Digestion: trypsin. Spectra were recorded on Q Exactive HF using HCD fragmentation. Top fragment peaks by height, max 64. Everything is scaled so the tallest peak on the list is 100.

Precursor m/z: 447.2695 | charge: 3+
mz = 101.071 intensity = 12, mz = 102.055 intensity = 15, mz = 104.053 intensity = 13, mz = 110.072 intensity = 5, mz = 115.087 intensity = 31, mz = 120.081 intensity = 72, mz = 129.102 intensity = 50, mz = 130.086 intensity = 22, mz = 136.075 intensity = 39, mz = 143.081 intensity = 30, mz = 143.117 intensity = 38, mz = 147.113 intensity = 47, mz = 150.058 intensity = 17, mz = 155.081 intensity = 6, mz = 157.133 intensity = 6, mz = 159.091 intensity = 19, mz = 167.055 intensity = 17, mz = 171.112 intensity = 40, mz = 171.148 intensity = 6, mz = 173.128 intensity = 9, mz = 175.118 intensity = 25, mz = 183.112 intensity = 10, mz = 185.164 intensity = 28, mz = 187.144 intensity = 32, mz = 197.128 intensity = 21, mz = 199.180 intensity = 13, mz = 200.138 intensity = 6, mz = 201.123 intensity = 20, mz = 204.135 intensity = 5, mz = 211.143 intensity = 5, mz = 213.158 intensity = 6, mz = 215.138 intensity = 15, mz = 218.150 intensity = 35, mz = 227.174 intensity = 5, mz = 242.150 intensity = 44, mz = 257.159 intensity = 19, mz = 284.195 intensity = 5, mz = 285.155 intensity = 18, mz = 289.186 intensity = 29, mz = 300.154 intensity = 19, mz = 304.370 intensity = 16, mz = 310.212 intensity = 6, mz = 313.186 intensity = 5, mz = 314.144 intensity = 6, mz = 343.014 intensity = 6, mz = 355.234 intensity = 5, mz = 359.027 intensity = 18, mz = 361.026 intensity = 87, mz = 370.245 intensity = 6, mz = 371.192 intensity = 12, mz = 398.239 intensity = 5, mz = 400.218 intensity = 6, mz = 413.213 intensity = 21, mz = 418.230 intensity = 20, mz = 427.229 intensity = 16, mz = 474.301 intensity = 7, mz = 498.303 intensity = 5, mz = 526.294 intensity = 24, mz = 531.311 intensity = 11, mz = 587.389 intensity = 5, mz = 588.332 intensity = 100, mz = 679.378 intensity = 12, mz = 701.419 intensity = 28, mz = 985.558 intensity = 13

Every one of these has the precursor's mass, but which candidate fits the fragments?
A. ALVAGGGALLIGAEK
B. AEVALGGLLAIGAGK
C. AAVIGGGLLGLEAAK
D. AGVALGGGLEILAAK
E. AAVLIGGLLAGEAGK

Selected: C, AAVIGGGLLGLEAAK.

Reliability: 0.99
Fragment annotation: {"imm. E": 102.06, "a(2)": 115.09, "y(1)-H2O": 129.10, "y(1)-NH3": 130.09, "b(2)": 143.08, "y(1)": 147.11, "y(2)-H2O": 200.14, "y(2)-NH3": 201.12, "y(2)": 218.15, "b(3)": 242.15, "y(5)-H2O++": 257.16, "int AVI": 284.20, "int IGGG": 285.16, "y(3)": 289.19, "int GLE": 300.15, "b(4)": 355.23, "int GLEA": 371.19, "y(4)-H2O": 400.22, "y(4)": 418.23, "a(7)": 498.30, "b(7)": 526.29, "y(5)": 531.31, "y(6)": 588.33, "y(7)": 701.42, "y(11)": 985.56}